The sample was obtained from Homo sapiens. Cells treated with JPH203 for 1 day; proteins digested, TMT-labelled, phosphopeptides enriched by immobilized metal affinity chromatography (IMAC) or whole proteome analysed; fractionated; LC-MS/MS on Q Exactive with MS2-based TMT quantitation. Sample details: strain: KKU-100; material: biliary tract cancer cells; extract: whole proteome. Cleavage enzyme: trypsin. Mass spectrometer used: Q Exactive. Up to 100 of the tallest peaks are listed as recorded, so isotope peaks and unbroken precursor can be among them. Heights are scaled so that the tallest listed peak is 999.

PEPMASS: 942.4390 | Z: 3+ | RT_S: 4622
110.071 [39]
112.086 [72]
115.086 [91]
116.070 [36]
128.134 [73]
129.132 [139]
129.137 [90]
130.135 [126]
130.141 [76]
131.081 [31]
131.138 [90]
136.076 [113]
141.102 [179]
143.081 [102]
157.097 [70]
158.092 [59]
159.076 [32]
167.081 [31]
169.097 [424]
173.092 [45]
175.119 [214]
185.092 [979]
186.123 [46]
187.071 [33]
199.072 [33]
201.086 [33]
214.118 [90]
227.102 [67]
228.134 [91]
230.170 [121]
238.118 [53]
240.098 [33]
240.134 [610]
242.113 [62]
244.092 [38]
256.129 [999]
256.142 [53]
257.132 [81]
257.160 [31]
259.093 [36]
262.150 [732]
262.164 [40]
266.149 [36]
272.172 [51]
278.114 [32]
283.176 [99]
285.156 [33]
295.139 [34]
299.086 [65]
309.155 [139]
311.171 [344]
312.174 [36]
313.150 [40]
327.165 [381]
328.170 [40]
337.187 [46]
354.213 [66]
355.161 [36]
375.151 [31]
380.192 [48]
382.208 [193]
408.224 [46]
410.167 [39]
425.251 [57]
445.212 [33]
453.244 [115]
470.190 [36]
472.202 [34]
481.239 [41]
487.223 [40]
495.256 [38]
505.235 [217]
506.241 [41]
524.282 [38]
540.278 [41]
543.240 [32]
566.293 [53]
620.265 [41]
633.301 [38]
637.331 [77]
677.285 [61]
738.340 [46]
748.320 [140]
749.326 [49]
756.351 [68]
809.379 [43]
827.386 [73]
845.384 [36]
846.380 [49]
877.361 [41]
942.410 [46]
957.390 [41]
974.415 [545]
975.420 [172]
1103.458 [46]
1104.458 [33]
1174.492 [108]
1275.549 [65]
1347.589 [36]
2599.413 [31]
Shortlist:
- (+42.01)-AAAAPAAAAASSEAPAASATAEPEAGDQDSR: 90%
Chemical formula: C114H181N35O49 | Precursor error: +7.2 ppm | Explained intensity: 82% | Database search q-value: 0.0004 | From protein: Ras GTPase-activating protein 2 (RASA2, Q15283) | Protein positions: 2-32 | Organism: Homo sapiens
Fragment annotation:
- 112.086: R-NH3 immonium
- 115.086: AA-CO internal
- 128.134: reporter ion
- 129.132: reporter ion
- 129.137: reporter ion
- 130.135: reporter ion
- 130.141: reporter ion
- 131.081: AS-CO internal
- 131.138: reporter ion
- 141.102: AP-CO internal
- 143.081: AA internal
- 157.097: a2
- 158.092: y1-NH3
- 159.076: AS internal
- 167.081: b2-H2O
- 169.097: AP internal
- 173.092: AT internal
- 175.119: y1
- 185.092: b2
- 201.086: EA internal
- 214.118: AAA internal
- 227.102: EP internal
- 228.134: a3
- 238.118: b3-H2O
- 240.134: AAP internal
- 244.092: DQ internal
- 256.129: b3
- 257.132: b3 13C
- 262.150: y2
- 285.156: AAAA internal
- 309.155: b4-H2O
- 311.171: AAAP internal
- 312.174: AAAP internal 13C
- 327.165: b4
- 328.170: b4 13C
- 355.161: PEAG internal
- 375.151: ASSE internal
- 382.208: PAAAA internal
- 453.244: PAAAAA internal
- 470.190: PEAGD internal
- 487.223: y4-H2O
- 495.256: b6
- 505.235: y4
- 506.241: y4 13C
- 566.293: b7
- 620.265: y5
- 637.331: b8
- 677.285: y6
- 748.320: y7
- 749.326: y7 13C
- 877.361: y8
- 957.390: y9-NH3
- 974.415: y9
- 975.420: y9 13C
- 1103.458: y10
- 1104.458: y10 13C
- 1174.492: y11
- 1275.549: y12